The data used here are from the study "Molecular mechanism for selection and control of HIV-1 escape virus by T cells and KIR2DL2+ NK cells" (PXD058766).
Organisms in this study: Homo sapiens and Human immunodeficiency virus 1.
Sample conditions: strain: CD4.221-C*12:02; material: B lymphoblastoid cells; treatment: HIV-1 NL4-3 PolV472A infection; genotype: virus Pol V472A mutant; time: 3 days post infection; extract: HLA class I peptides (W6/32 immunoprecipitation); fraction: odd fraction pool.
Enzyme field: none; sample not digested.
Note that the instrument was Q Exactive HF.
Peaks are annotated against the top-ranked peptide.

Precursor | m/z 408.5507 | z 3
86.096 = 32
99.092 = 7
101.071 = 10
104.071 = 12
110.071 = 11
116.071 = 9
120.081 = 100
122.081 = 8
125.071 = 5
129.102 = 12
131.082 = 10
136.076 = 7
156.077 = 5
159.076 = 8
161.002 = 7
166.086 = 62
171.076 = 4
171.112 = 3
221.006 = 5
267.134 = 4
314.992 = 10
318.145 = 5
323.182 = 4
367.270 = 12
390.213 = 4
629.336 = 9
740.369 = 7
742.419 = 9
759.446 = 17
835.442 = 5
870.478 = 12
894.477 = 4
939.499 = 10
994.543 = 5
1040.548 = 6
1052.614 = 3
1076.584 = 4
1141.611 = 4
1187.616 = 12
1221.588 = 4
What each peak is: 166.086 -> y1 +F, 267.134 -> y2 +T, 159.076 -> b2 +SA, 629.336 -> b6, 742.419 -> b7 +L, 870.478 -> b8 +Q, 939.499 -> b9-18, 1040.548 -> b10-18, 131.082 -> a2, 86.096 -> immonium L/I, 101.071 -> immonium Q, 120.081 -> immonium F
Matches:
1. SAKRADLQSTF 99%
Modifications: none; Chemical formula: C52H86N16O18; Monoisotopic mass: 1222.6306 Da; Matched intensity: 58%; Source protein: Protein MCM10 homolog (MCM10, Q7L590); Position in protein: 424-434; Observed mass: 1222.630 Da